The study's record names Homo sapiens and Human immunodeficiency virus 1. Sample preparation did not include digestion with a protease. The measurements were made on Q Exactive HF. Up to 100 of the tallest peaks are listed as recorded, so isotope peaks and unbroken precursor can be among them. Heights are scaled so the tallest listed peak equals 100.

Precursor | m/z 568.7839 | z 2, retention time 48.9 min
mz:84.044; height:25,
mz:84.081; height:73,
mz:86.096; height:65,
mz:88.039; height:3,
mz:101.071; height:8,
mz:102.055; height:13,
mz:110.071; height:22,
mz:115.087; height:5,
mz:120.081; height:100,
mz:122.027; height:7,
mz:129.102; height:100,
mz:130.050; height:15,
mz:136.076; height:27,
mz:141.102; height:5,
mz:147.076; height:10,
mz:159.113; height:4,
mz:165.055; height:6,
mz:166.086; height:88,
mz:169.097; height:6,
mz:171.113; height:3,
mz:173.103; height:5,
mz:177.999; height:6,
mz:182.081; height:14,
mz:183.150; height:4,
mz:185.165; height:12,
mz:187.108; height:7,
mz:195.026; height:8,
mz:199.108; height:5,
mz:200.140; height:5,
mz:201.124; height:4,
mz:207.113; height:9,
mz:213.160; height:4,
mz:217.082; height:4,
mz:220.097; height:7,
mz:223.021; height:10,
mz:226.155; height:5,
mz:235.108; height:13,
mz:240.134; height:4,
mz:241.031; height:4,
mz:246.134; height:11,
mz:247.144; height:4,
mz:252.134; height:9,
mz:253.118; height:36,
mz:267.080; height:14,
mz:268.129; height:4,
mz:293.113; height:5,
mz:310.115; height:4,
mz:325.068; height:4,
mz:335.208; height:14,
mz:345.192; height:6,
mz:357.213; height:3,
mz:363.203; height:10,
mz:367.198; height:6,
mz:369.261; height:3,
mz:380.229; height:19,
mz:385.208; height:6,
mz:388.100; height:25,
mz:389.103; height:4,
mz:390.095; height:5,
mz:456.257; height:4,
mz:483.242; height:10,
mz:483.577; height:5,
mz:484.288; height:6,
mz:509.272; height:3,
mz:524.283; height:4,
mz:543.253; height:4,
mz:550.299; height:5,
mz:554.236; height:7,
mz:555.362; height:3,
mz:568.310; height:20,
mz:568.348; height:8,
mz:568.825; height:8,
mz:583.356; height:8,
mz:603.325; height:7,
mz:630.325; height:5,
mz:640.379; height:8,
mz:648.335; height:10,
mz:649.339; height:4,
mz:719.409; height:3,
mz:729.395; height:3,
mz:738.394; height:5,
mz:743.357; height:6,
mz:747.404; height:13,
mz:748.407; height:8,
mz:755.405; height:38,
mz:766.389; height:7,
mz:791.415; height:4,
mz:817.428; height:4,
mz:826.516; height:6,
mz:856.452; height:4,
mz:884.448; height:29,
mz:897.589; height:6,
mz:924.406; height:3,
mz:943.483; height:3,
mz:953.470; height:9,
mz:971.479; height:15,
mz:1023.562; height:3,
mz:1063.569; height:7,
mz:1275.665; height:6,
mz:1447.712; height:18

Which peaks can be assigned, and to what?
166.09 (y1 +F); 253.12 (y2 +S); 924.41 (y8); 213.16 (b2 +VI); 369.26 (b3 +R); 484.29 (b4 +D); 583.36 (b5 +V); 640.38 (b6 +G); 755.41 (b7 +D); 884.45 (b8 +E); 971.48 (b9 +S); 235.11 (y2-H2O); 953.47 (b9-H2O); 185.17 (a2); 555.36 (a5); 856.45 (a8); 943.48 (a9); 84.04 (imm E-H2O); 86.10 (imm L/I); 88.04 (imm D); 102.06 (imm E); 120.08 (imm F)

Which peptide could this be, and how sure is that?
VIRDVGDESF, 99%
Likely also present: ARDIFYKPFHGDIQ (3+, m/z 569.63): 147.08 (y1); 456.26 (b4); 603.33 (b5); 766.39 (b6); 1275.67 (b10); 1447.71 (b12)